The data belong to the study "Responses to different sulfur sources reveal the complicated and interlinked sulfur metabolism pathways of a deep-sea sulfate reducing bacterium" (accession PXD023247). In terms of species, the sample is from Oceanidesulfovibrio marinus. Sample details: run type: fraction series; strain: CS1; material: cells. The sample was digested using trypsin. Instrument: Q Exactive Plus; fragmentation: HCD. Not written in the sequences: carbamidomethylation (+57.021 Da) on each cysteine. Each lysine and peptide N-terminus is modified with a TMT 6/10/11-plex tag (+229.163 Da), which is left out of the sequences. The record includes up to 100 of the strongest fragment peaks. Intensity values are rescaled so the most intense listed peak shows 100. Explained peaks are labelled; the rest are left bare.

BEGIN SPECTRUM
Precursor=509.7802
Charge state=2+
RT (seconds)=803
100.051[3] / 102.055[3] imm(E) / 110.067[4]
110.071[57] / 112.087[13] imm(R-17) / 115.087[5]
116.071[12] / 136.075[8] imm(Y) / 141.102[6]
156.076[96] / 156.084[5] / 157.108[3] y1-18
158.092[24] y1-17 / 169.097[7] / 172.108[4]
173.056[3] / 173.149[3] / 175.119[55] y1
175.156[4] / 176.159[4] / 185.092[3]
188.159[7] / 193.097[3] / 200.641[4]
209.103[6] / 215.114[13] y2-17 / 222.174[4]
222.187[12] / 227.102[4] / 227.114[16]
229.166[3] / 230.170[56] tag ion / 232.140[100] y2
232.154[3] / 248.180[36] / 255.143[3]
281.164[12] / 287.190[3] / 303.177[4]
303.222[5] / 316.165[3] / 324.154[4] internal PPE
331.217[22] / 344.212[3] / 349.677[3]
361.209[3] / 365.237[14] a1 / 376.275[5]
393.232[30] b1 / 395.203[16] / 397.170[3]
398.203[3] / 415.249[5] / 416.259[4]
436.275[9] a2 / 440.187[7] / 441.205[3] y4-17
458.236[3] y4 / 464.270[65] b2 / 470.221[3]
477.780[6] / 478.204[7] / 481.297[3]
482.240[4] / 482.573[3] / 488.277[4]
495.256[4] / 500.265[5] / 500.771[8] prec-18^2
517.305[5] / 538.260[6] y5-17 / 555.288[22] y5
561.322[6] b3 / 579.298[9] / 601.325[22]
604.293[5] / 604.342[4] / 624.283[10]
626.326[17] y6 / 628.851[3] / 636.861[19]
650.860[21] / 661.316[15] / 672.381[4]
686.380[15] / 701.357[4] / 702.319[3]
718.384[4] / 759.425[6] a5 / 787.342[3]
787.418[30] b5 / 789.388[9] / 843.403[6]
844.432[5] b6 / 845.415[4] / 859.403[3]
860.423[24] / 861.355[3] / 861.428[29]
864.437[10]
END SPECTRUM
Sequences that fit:
1. YAPPEGR	98%
Precursor mass error: +1.2 ppm
Bond coverage: 5 of 6
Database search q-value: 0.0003
Precursor neutral mass: 1017.546 Da